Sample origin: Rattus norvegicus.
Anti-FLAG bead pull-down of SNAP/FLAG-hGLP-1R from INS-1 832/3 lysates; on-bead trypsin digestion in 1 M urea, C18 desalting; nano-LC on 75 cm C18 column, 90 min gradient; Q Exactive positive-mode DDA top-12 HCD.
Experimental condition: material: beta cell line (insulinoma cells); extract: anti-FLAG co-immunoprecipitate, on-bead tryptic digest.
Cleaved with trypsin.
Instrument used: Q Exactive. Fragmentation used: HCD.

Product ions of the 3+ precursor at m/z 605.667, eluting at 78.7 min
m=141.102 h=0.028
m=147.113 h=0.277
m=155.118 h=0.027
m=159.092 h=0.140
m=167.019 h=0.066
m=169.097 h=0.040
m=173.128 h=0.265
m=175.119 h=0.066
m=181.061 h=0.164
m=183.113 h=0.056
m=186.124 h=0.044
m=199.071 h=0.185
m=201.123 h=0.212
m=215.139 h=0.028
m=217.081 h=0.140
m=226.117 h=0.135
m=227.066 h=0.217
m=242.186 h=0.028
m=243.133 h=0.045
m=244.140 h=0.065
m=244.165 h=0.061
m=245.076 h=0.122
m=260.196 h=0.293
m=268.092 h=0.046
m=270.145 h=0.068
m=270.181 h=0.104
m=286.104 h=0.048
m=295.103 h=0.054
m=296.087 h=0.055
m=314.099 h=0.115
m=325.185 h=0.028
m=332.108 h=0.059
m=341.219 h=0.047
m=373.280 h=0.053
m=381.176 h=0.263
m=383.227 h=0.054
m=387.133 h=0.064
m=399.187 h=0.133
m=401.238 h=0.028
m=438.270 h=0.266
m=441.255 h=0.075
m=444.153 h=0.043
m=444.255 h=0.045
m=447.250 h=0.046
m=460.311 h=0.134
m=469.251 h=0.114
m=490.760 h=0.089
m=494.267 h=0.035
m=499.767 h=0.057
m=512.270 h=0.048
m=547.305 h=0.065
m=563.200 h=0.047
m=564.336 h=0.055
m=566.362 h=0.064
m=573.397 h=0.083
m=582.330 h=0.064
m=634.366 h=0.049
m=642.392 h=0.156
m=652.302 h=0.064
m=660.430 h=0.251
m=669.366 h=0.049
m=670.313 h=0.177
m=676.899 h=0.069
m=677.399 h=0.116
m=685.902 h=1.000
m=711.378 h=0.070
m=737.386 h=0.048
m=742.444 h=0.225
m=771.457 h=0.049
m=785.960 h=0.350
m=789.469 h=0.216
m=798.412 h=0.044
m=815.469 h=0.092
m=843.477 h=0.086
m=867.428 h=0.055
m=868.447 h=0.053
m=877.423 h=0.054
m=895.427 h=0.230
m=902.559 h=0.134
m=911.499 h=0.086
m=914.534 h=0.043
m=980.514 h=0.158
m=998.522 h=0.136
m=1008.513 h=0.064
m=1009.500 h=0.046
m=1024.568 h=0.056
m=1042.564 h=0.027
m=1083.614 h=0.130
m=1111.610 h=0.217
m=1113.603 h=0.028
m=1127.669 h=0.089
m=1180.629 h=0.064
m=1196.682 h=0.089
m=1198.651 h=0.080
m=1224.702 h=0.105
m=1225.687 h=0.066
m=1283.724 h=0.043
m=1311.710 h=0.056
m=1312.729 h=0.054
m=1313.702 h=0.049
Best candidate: EDSLSRPQLESLSIIK (99%)
Modifications: none
Neutral mass: 1813.979 Da
Order not shown by the fragments: P7-Q8
Assigned peaks:
mz,ion
147.113,y(1)
173.128,internal SL-CO
183.113,internal SL-H2O
201.123,internal SL
215.139,internal LE-CO
217.081,a(2)
226.117,internal PQ
227.066,b(2)-H2O
242.186,y(2)-H2O
243.133,internal LE
244.140,internal SR
245.076,b(2)
260.196,y(2)
314.099,b(3)-H2O
332.108,b(3)
373.280,y(3)
401.238,internal SLSI
444.255,internal SLSR
460.311,y(4)
469.251,internal SRPQ
564.336,y(10) 2+
573.397,y(5)
642.392,y(11) 2+
660.430,y(6)
670.313,b(6)-H2O
676.899,y(12)-H2O 2+
685.902,y(12) 2+
742.444,y(13) 2+
771.457,y(7)-H2O
785.960,y(14) 2+
789.469,y(7)
843.477,y(15) 2+
895.427,b(8)-H2O
902.559,y(8)
1008.513,b(9)-H2O
1009.500,b(9)-NH3
1127.669,y(10)